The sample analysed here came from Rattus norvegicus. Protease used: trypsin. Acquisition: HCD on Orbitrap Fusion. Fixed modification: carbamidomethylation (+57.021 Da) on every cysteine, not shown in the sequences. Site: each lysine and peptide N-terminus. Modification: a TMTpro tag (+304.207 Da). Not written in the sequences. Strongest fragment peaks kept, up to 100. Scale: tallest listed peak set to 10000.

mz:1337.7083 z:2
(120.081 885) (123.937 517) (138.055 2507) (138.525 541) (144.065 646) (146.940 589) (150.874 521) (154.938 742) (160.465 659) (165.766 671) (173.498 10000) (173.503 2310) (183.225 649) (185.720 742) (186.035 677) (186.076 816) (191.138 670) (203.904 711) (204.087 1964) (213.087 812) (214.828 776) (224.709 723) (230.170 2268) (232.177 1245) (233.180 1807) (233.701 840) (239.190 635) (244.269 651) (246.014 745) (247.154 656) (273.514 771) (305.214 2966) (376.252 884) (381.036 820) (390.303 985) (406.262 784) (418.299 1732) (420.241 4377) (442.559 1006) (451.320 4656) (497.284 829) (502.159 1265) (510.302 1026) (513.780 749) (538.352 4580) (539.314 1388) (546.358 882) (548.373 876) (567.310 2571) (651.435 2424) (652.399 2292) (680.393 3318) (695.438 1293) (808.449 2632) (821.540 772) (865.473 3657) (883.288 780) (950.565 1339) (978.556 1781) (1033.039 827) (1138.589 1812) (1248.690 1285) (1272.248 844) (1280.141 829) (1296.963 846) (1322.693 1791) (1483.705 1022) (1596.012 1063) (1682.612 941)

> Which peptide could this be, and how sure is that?
DFLQGICLTPDCEGIISK
Match confidence: 0.99

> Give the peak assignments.
451.32 = y1 | 538.35 = y2 | 651.44 = y3 | 821.54 = y5 | 1322.69 = y9 | 420.24 = b1 | 567.31 = b2 | 680.39 = b3 | 808.45 = b4 | 865.47 = b5 | 978.56 = b6 | 1138.59 = b7 | 539.31 = a2 | 652.40 = a3 | 950.57 = a6 | 502.16 = int(PDCE) | 120.08 = imm(F) | 305.21 = tag ion

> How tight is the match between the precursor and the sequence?
That is an error of +0.7 ppm, since the calculated m/z is 1337.7074.

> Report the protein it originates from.
E3 ubiquitin-protein ligase TTC3 (Ttc3, D3ZSP7), residues 727 to 744 (not unique: other genes encoding it, 1).

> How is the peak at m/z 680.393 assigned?
Ion b3 is the peak at m/z 680.393: the first 3 residues (DFL), charge 1+.